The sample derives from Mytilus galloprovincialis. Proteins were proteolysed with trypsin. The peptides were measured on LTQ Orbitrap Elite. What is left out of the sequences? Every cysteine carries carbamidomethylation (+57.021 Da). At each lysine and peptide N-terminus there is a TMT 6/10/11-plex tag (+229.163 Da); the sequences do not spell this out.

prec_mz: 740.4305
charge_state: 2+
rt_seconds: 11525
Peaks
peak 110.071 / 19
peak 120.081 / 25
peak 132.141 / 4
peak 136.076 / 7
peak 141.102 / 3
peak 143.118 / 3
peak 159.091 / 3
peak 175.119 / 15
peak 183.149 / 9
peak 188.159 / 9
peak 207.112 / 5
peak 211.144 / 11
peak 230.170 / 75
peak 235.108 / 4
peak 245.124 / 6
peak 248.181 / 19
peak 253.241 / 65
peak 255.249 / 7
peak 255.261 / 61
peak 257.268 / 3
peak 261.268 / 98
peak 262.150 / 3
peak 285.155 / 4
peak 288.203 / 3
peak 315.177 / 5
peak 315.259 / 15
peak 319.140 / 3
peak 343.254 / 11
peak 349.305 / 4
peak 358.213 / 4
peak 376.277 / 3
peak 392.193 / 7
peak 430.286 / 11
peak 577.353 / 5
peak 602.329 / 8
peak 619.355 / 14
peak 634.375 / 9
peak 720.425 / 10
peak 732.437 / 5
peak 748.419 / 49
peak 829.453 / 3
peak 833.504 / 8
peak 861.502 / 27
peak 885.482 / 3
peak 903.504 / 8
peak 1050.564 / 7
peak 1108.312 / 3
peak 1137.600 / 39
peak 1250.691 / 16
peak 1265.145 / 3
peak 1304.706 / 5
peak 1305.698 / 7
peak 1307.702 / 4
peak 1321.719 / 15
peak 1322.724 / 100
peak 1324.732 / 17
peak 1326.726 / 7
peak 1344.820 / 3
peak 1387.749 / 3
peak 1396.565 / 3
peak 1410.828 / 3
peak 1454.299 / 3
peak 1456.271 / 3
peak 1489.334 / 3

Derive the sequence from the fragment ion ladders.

Converting the precursor at m/z 740.4305 (2+) to neutral mass gives 1478.846 Da.

y series | from C-terminus | start H2O + H+ (19.018):
y1 175.119: +156.101 = R
y2 262.150: +87.031 = S
y? 619.355: +357.205 = an unread stretch
y? 732.437: +113.082 = L/I
y? 903.504: +171.067 = a gap that could be G + N
y? 1050.564: +147.060 = F
y? 1137.600: +87.036 = S
The last y ion falls 342.25 short of MH+, which corresponds to L/I with the terminal +229.16

b ions, from the N-terminus, starting at a proton (1.007):
b1 343.254: +342.247 = L/I with the terminal +229.16
b2 430.286: +87.032 = S
b3 577.353: +147.067 = F
b4 634.375: +57.022 = G
b5 748.419: +114.044 = N
b6 861.502: +113.083 = L/I

These steps get as far as LSFGNL{357.205}SR, leaving the gaps open. Mass does not tell L from I, so L stands for either.

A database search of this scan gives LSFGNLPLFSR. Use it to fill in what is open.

357.205: PLF, 357.205 by calculation
Total: 1478.845 Da calculated, 1478.846 Da from the precursor.

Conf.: 99%
Peaks accounted for:
F immonium 120.081
y1 175.119
cleaved tag 230.170
y2-NH3 245.124
y2 262.150
internal GNL 285.155
a1 315.259
internal FGN 319.140
b1 343.254
y6-NH3²⁺ 358.213
y3-NH3 392.193
b2 430.286
b3 577.353
y5-NH3 602.329
y5 619.355
b4 634.375
a5 720.425
y6 732.437
b5 748.419
y7-NH3 829.453
a6 833.504
b6 861.502
y8 903.504
y9 1050.564
y10 1137.600